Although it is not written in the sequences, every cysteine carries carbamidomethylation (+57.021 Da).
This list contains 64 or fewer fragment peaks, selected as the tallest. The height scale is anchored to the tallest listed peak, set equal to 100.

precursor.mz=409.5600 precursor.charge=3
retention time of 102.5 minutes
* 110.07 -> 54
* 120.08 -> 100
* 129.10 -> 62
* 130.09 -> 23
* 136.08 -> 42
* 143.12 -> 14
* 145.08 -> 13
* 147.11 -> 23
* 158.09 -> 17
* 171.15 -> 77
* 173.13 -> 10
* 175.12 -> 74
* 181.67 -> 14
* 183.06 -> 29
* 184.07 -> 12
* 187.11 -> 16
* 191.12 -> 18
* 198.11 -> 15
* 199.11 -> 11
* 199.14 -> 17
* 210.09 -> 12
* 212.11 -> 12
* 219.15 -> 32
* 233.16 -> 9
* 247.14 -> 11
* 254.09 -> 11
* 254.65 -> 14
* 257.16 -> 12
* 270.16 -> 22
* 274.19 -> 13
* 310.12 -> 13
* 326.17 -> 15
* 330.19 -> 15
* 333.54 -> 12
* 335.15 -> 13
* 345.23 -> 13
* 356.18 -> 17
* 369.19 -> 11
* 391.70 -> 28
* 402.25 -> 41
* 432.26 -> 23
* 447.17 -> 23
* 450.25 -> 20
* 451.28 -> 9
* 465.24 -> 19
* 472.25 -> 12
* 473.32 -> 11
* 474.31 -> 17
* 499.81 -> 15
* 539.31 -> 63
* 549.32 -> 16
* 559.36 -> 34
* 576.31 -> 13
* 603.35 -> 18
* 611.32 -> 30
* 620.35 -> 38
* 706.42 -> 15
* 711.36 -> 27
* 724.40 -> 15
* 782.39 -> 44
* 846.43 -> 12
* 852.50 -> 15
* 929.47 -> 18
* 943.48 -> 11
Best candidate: VVVFAGDHGVAR
How sure: firm
Not ruled out: nothing close
Formula: C55H87N17O15
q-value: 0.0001
Taxon: Mycobacterium tuberculosis
Observed mass: 1225.658 Da
Assigned peaks: y(1) = 175.12; y(3) = 345.23; y(4) = 402.25; y(5) = 539.31; y(5)²⁺ = 270.16; y(7) = 711.36; y(7)²⁺ = 356.18; y(8) = 782.39; y(8)²⁺ = 391.70; y(9) = 929.47; y(9)²⁺ = 465.24; b(2) = 199.14; y(1)-NH3 = 158.09; a(2) = 171.15; int VF-CO = 219.15; int VF = 247.14; int GDH = 310.12; Imm-H = 110.07; Imm-F = 120.08

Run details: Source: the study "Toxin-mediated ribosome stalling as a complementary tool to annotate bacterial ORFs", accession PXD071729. Species: Mycobacterium tuberculosis H37Rv. The digesting enzyme was trypsin. Data acquired on Orbitrap Eclipse.